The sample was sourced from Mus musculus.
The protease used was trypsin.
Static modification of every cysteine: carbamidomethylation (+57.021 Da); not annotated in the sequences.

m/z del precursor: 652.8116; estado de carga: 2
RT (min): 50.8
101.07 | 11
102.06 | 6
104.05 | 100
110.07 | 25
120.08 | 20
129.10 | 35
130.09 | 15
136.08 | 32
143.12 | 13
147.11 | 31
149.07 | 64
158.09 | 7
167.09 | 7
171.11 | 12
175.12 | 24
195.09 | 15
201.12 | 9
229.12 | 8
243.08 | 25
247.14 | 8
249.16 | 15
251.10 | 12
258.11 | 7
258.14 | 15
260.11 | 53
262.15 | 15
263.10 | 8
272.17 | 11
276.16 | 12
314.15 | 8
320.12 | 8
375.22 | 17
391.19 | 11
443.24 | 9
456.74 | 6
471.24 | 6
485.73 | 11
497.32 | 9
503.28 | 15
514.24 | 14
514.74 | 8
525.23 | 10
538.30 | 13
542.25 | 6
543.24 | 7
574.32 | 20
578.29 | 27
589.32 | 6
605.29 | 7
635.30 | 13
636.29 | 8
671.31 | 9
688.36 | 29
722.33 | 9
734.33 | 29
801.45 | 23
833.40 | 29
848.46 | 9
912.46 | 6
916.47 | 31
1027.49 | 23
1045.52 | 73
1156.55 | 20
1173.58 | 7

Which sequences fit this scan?
1. MQEDLNAQVEK - 0.99

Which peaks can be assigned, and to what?
147.11: y1
276.16: y2
375.22: y3
503.28: y4
574.32: y5
688.36: y6
801.45: y7
916.47: y8
1045.52: y9
1173.58: y10
260.11: b2
129.10: y1-H2O
130.09: y1-NH3
258.14: y2-H2O
1156.55: y10-NH3
578.29: y10-H2O++
243.08: b2-NH3
201.12: internal-DL-CO
229.12: internal-DL
258.11: internal-QE
314.15: internal-NAQ
101.07: imm(Q)
102.06: imm(E)
104.05: imm(M)

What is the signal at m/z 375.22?
Ion y3 is the peak at m/z 375.22: the last 3 residues (VEK), charge 1+.

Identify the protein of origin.
Selenoprotein S (Selenos, Q9BCZ4), residues 89 to 99.

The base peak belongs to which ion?
Ion: imm(M). m/z: 104.05. Corresponds to the immonium ion of methionine.

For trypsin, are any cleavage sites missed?
Missed cleavages: none.